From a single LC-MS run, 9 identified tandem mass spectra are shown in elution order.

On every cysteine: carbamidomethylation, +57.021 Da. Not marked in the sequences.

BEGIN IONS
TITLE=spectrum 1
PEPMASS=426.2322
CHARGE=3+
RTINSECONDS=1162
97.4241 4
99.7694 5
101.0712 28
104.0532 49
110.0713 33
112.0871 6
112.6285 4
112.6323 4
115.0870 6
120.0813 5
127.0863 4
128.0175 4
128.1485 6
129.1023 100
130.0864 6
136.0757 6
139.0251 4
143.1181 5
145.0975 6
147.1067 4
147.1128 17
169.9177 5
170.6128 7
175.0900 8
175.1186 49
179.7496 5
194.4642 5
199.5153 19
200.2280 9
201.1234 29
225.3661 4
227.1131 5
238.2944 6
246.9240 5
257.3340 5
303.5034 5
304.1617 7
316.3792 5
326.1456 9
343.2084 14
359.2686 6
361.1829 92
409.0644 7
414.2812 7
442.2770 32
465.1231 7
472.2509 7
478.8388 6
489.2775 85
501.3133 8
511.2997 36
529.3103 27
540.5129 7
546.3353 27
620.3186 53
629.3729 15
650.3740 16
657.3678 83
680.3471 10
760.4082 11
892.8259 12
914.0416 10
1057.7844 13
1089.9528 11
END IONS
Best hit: SRVVSQMKGER
How sure: confident
Competing matches: nothing close
Mods: none
Molecular formula: C51H93N19O17S
Precursor mass error: +2.4 ppm
Matched peaks: 175.12: y1+ | 304.16: y2+ | 361.18: y3+ | 489.28: y4+ | 620.32: y5+ | 343.21: b3+ | 442.28: b4+ | 529.31: b5+ | 657.37: b6+ | 472.25: y4-NH3+ | 227.11: b2-NH3+ | 511.30: b5-H2O+ | 414.28: a4+ | 501.31: a5+ | 629.37: a6+ | 101.07: immonium Q | 104.05: immonium M | 112.09: immonium R-NH3

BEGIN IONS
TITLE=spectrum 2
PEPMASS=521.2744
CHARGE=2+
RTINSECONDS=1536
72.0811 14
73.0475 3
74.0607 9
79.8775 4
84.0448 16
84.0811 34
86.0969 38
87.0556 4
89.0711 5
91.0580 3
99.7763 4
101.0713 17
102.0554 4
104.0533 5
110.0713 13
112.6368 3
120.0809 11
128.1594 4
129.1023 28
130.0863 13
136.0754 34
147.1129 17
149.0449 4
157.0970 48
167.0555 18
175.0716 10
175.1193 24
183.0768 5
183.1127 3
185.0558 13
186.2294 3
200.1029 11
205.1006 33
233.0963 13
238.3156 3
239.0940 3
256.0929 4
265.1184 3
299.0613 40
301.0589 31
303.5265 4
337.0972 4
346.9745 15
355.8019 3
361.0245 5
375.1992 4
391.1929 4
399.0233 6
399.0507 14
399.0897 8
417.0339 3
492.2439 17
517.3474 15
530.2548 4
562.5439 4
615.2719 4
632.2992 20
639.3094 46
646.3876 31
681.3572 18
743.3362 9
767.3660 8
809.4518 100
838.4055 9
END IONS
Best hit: TMYETLRK
How sure: confident
Competing matches: nothing close
Mods: none
Molecular formula: C45H76N12O14S
Precursor mass error: +1.7 ppm
From protein: Tropomyosin-1 (A0A5K4FBW8)
Organism: Schistosoma mansoni
Matched peaks: 147.11: y1+ | 517.35: y4+ | 646.39: y5+ | 809.45: y6+ | 233.10: b2+ | 129.10: y1-H2O+ | 130.09: y1-NH3+ | 74.06: a1+ | 205.10: a2+ | 84.04: immonium E-H2O | 84.08: immonium K-NH3 | 86.10: immonium L/I | 102.06: immonium E | 104.05: immonium M | 136.08: immonium Y

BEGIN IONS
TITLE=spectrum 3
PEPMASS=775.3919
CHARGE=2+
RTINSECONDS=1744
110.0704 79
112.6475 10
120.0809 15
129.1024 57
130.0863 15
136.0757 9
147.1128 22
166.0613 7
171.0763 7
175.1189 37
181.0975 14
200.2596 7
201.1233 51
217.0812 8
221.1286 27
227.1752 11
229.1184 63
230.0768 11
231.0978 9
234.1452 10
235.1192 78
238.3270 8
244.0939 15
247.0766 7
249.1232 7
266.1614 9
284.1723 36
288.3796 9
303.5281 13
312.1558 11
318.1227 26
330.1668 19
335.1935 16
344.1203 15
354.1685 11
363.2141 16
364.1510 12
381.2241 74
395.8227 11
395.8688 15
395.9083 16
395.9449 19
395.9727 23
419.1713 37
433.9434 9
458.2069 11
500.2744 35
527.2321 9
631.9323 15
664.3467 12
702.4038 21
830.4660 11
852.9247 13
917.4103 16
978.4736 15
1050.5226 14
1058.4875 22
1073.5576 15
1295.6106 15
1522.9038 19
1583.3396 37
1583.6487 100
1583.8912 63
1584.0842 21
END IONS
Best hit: VETFDQQALHPHK
How sure: confident
Competing matches: nothing close
Mods: none
Molecular formula: C69H104N20O21
Precursor mass error: +0.5 ppm
From protein: Malectin domain-containing protein (A0A5K4F9E9)
Organism: Schistosoma mansoni
Matched peaks: 147.11: y1+ | 284.17: y2+ | 381.22: y3+ | 702.40: y6+ | 830.47: y7+ | 1073.56: y9+ | 229.12: b2+ | 330.17: b3+ | 129.10: y1-H2O+ | 130.09: y1-NH3+ | 266.16: y2-H2O+ | 363.21: y3-H2O+ | 500.27: y4-H2O+ | 312.16: b3-H2O+ | 201.12: a2+ | 364.15: TFD internal | 110.07: immonium H | 120.08: immonium F

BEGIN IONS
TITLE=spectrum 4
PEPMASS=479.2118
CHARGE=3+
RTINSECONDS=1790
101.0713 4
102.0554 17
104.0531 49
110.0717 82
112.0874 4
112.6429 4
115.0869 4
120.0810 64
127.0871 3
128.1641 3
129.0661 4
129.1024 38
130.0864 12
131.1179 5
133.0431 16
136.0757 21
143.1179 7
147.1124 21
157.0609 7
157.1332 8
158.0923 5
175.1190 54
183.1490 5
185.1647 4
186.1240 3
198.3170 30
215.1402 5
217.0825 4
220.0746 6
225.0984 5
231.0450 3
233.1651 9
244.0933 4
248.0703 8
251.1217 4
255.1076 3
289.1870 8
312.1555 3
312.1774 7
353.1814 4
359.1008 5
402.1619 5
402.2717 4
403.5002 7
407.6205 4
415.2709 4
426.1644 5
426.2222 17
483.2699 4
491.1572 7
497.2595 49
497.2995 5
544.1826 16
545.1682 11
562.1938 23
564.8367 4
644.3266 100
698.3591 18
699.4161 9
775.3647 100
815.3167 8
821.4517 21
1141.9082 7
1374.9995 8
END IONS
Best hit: CSENAVMFANHR
How sure: confident
Competing matches: nothing close
Mods: only the fixed ones
Molecular formula: C58H90N20O19S2
Precursor mass error: +0.2 ppm
From protein: Heterogeneous nuclear ribonucleoprotein l (Hnrnp l), putative (C4QB35)
Organism: Schistosoma mansoni
Matched peaks: 175.12: y1+ | 312.18: y2+ | 426.22: y3+ | 497.26: y4+ | 644.33: y5+ | 775.36: y6+ | 248.07: b2+ | 491.16: b4+ | 562.19: b5+ | 158.09: y1-NH3+ | 359.10: b3-H2O+ | 544.18: b5-H2O+ | 545.17: b5-NH3+ | 133.04: a1+ | 220.07: a2+ | 217.08: SE internal | 244.09: EN internal | 402.16: SENA internal | 102.06: immonium E | 104.05: immonium M | 110.07: immonium H | 112.09: immonium R-NH3 | 120.08: immonium F

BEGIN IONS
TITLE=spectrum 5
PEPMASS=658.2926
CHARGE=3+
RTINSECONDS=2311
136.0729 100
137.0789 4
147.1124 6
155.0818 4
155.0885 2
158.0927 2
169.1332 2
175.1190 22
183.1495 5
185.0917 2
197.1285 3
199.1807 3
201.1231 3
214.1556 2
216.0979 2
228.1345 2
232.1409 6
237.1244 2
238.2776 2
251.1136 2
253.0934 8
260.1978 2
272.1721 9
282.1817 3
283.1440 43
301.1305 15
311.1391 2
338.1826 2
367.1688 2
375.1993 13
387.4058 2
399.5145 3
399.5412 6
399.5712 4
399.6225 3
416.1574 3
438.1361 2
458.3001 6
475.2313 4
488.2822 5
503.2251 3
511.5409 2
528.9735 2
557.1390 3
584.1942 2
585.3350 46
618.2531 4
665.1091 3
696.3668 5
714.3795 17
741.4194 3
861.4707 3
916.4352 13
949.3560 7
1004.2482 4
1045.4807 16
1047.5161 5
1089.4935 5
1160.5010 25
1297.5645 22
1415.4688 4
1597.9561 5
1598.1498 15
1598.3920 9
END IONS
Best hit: YFTTYHDESDEPIAER
How sure: confident
Competing matches: nothing close
Mods: none
Molecular formula: C87H121N21O32
Precursor mass error: +3.7 ppm
Matched peaks: 175.12: y1+ | 375.20: y3+ | 488.28: y4+ | 585.34: y5+ | 714.38: y6+ | 916.44: y8+ | 1045.48: y9+ | 1160.50: y10+ | 1297.56: y11+ | 311.14: b2+ | 158.09: y1-NH3+ | 696.37: y6-H2O+ | 283.14: a2+ | 253.09: HD internal | 282.18: PIA internal | 301.13: YH internal | 416.16: YHD internal | 503.23: TTYH internal

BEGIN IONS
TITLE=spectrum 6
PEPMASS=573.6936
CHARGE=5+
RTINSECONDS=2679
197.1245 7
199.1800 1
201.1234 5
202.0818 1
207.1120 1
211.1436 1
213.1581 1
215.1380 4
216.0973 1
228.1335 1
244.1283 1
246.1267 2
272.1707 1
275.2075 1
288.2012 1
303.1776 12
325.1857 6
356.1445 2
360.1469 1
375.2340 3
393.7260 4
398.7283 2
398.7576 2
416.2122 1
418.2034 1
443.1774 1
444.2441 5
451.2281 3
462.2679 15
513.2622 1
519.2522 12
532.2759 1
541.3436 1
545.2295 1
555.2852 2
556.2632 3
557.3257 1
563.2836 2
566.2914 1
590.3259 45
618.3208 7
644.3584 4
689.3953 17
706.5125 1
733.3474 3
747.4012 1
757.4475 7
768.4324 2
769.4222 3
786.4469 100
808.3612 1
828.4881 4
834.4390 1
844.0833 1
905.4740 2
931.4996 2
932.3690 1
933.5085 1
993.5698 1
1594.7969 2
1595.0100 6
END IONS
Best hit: SLKDSLLHVDCHNTTGNSVPVQSSIR
How sure: fairly confident
Competing matches: nothing close
Mods: only the fixed ones
Molecular formula: C119H198N38O42S
Precursor mass error: +2.4 ppm
Matched peaks: 288.20: y2+ | 375.23: y3+ | 462.27: y4+ | 590.33: y5+ | 689.40: y6+ | 786.45: y7+ | 393.73: y7++ | 201.12: b2+ | 444.24: b4+ | 644.36: b6+ | 757.45: b7+ | 993.57: b9+ | 768.43: y7-H2O+ | 769.42: y7-NH3+ | 513.26: b5-H2O+ | 202.08: NS internal | 216.10: NT internal | 228.13: VQ internal | 244.13: KD internal | 325.19: PVQ internal | 416.21: QSSI internal

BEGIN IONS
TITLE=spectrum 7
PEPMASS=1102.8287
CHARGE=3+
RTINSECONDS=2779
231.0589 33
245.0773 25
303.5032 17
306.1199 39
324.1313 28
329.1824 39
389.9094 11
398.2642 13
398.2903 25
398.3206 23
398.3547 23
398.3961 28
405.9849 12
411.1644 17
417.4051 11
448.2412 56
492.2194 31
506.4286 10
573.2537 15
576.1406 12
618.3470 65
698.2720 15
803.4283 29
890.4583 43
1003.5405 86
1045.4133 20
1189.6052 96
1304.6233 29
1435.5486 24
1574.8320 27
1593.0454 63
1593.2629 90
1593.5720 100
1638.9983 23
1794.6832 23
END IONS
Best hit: HGESVYNEENRFCGWHDADLSGQGITEAK
How sure: fairly confident
Competing matches: nothing close
Mods: only the fixed ones
Molecular formula: C140H204N42O50S
Precursor mass error: +6.4 ppm
From protein: 2,3-bisphosphoglycerate-dependent phosphoglycerate mutase (Smp_096760, G4VJD5)
Organism: Schistosoma mansoni
Matched peaks: 448.24: y4+ | 618.35: y6+ | 803.43: y8+ | 890.46: y9+ | 1003.54: y10+ | 1189.61: y12+ | 1304.62: y13+ | 324.13: b3+ | 411.16: b4+ | 1045.41: b9+ | 329.18: y3-H2O+ | 306.12: b3-H2O+ | 492.22: b5-H2O+

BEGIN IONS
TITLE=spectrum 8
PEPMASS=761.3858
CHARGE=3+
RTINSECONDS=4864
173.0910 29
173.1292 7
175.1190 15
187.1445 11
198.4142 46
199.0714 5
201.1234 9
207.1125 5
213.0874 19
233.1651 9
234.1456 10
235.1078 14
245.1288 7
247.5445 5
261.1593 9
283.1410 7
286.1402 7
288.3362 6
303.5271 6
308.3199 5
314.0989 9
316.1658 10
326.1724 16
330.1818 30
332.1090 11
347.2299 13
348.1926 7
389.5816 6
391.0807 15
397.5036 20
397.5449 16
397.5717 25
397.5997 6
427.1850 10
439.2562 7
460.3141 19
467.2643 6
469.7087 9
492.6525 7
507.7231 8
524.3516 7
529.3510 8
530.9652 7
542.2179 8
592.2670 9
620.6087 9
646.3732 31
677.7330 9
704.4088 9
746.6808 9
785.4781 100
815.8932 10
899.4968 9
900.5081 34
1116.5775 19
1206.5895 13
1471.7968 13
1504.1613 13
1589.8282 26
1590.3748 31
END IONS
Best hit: FSLFLDDTLNSEDPDILLSK
How sure: fairly confident
Competing matches: nothing close
Mods: none
Molecular formula: C103H160N22O36
Precursor mass error: -0.4 ppm
Matched peaks: 234.15: y2+ | 347.23: y3+ | 460.31: y4+ | 785.48: y7+ | 900.51: y8+ | 1116.58: y10+ | 235.11: b2+ | 348.19: b3+ | 330.18: b3-H2O+ | 207.11: a2+ | 314.10: DDT-H2O internal | 326.17: PDI internal | 332.11: DDT internal | 439.26: PDIL internal

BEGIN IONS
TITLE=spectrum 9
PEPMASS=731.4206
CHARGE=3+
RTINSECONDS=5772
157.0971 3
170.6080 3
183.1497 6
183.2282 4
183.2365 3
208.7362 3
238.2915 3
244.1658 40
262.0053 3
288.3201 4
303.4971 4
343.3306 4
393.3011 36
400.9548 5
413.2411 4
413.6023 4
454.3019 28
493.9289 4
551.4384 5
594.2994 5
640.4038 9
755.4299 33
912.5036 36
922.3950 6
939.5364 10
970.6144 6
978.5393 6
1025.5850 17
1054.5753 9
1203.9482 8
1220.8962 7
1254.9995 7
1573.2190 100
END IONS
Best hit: LGIEKIEELLDAIDSVPLPK
How sure: fairly confident
Competing matches: nothing close
Mods: none
Molecular formula: C100H170N22O32
Precursor mass error: +2.2 ppm
From protein: Elongation factor Tu (G4V780)
Organism: Schistosoma mansoni
Matched peaks: 244.17: y2+ | 454.30: y4+ | 640.40: y6+ | 755.43: y7+ | 1054.58: y10+ | 413.24: b4+ | 912.50: b8+ | 1025.59: b9+

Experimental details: Sample origin: Schistosoma mansoni. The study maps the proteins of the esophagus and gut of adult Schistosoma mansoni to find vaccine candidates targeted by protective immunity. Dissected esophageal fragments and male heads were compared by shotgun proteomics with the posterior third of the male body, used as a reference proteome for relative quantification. Conditions of this sample: material: esophageal fragment; time: adult, 45 days after mouse infection. The proteins had been digested by trypsin.